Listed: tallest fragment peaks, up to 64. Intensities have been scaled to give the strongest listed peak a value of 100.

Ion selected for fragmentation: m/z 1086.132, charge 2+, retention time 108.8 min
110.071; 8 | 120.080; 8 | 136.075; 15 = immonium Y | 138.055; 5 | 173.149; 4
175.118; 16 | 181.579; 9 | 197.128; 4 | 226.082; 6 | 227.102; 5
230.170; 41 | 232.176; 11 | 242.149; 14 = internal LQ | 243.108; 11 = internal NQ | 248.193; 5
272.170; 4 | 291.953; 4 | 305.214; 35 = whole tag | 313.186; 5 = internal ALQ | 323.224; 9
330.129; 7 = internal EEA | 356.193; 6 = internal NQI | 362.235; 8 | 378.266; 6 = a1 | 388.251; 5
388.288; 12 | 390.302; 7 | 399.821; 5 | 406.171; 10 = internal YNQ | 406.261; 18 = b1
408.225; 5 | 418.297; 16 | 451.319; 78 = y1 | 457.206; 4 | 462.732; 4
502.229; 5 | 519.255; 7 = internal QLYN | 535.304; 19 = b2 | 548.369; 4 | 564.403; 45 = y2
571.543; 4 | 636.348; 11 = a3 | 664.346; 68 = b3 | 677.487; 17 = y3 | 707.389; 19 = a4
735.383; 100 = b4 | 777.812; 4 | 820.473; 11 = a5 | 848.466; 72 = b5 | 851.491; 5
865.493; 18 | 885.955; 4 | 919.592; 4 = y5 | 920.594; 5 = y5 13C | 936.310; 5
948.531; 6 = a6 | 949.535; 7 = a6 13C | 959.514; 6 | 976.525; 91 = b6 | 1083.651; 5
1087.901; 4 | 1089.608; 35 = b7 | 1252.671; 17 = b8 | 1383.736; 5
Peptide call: [TMTpro]-TEEALQLYNQIIK[TMTpro], 0.99
Modifications: a TMTpro tag on the N-terminus and a TMTpro tag on K13 | Bonds covered: 11 of 12 | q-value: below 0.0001 | Protein match: Signal recognition particle subunit SRP72 (Srp72, F8VQC1) | Position in protein: 242-254 | Order not fixed by the main ion series: N9-Q10

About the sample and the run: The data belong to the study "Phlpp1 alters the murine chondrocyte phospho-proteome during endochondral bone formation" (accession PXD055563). Material from Mus musculus was analysed. Conditions of this sample: material: chondrocytes; extract: total protein (unenriched); fraction: 09. Protease: trypsin. Instrument used: Orbitrap Fusion Lumos.